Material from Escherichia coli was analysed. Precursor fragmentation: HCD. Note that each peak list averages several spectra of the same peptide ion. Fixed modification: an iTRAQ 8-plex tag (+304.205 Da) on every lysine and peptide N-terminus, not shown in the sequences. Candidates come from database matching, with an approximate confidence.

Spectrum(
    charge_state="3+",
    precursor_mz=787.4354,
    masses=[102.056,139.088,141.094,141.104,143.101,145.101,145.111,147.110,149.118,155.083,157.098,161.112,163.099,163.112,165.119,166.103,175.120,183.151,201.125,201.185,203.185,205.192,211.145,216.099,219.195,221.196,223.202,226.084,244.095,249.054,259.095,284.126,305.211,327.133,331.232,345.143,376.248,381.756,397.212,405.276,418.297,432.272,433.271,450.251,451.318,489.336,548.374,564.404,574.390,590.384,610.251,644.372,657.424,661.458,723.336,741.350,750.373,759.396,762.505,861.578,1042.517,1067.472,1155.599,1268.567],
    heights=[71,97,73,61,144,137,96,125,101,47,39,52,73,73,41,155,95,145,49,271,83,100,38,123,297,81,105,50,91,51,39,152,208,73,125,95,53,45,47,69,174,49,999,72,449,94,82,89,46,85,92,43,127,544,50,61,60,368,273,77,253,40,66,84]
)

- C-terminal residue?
  Lysine, symbol K.

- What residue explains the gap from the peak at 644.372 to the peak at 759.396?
  A residue mass of 115.027, that of aspartate (D), matches the observed gap of 115.024.

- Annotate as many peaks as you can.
  imm E at 102.06; internal PG at 155.08; internal PI-CO at 183.15; internal VT at 201.13; internal PI at 211.15; internal TN at 216.10; internal NE-H2O at 226.08; internal NE at 244.10; internal PGE at 284.13; cleaved tag at 305.21; internal PND at 327.13; y3++ at 331.23; internal TNE at 345.14; y4++ at 381.76; internal PGEI at 397.21; a1 at 405.28; b1 at 433.27; y1 at 451.32; y2 at 564.40; internal PNDPGE at 610.25; b3 at 644.37; y3 at 661.46; b4 at 759.40; y4 at 762.51; y5 at 861.58; b7 at 1042.52; b8 at 1155.60

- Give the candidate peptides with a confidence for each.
  QPNDPGEITNEVTPIK 99%

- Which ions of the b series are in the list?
  b1, b3, b4, b7 and b8.

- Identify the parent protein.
  Quinoprotein glucose dehydrogenase (gcd, P15877), residues 207 to 222.

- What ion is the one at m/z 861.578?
  That's y5 at m/z 861.578, in other words the last 5 residues (VTPIK), charge 1+.

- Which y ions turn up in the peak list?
  y1, y2, y3, y4 and y5.